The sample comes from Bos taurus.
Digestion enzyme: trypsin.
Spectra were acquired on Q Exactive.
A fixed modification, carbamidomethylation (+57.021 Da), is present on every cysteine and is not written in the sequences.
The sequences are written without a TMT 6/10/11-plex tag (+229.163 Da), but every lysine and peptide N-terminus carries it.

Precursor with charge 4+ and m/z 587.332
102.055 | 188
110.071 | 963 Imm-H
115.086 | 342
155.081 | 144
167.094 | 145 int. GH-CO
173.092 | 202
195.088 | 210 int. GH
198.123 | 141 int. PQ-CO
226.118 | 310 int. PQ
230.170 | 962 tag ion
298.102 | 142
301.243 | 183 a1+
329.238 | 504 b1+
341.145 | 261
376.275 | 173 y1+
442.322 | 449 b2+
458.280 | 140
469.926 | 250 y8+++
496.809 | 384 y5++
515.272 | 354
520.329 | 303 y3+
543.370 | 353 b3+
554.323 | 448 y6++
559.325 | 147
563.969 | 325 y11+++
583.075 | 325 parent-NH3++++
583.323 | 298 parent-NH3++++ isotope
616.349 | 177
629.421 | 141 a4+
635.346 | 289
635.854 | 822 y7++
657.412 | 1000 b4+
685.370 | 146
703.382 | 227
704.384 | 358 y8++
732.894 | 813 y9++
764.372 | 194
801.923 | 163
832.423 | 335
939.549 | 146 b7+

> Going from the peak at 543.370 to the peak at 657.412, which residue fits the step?
Difference 114.042, in line with asparagine (N) (residue mass 114.043).

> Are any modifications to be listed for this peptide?
Negative.

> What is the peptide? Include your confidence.
VITNPQGHYDKDSGK (0.99)

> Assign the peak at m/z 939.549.
The ion observed at m/z 939.549 is b7+. It represents the first 7 residues (VITNPQG), charge 1+.